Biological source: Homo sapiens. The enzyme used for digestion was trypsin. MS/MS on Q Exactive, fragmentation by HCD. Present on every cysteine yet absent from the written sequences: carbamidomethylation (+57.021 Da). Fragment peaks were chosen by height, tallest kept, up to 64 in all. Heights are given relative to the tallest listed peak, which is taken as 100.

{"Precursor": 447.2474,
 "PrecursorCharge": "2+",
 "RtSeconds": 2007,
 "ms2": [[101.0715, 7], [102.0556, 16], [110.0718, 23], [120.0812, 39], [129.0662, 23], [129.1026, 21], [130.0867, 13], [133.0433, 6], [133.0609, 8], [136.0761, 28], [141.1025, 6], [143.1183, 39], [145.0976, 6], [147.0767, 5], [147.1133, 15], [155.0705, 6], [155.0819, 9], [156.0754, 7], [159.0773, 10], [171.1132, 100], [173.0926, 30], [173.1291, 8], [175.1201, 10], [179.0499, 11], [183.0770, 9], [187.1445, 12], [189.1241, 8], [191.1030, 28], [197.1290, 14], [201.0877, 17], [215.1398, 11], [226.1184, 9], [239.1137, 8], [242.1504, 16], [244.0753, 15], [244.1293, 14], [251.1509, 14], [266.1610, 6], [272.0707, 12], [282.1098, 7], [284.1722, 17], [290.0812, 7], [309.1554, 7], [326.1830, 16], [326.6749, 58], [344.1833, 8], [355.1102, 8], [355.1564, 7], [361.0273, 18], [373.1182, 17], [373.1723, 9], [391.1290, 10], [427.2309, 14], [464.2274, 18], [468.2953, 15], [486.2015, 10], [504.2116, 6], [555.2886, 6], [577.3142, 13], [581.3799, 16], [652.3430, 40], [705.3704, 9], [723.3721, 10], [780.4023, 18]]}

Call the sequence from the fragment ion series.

The precursor at m/z 447.2474, charge 2+, has a neutral mass of 892.480 Da.

y series read C-terminus first; origin at water plus a proton (19.018):
y2 189.1241: +170.1063 = possibly A + V, or G + L/I
y3 326.1830: +137.0589 = H
y4 427.2309: +101.0479 = T
y5 555.2886: +128.0577 = Q
y6 652.3430: +97.0544 = P
y 780.4023: +128.0593 = possibly Q, or A + G
Going from the last y ion to the whole peptide (MH+): 113.09 = L/I

b ladder as read from the N-terminus, with a proton (1.007) as the base:
b2 171.1132: +170.1059 = possibly A + V, or G + L/I
b3 242.1504: +71.0372 = A
b 705.3704: +463.2200 = an unassigned stretch
From the final b ion to the whole peptide (MH+ minus water): 170.11 = possibly A + V, or G + L/I

From b 171.1132, y 780.4023 and the neutral mass: 57.02 = G

That gives LGAPQTH(170.1063 Da); these steps do not settle the rest. Any L could be I.

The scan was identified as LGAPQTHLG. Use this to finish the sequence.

Gap 170.1063 -> LG (170.106)
The peptide's calculated mass is 892.477 Da.

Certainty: confident
Peak identities: 189.12 is y2 +LG, 326.18 is y3 +H, 427.23 is y4 +T, 555.29 is y5 +Q, 652.34 is y6 +P, 326.67 is y6^2+, 780.40 is y8 +GA, 171.11 is b2 +LG, 242.15 is b3 +A, 705.37 is b7, 344.18 is b7-H2O^2+, 143.12 is a2, 226.12 is internal-GAP, 464.23 is internal-PQTH, 577.31 is internal-PQTHL, 101.07 is Imm-Q, 110.07 is Imm-H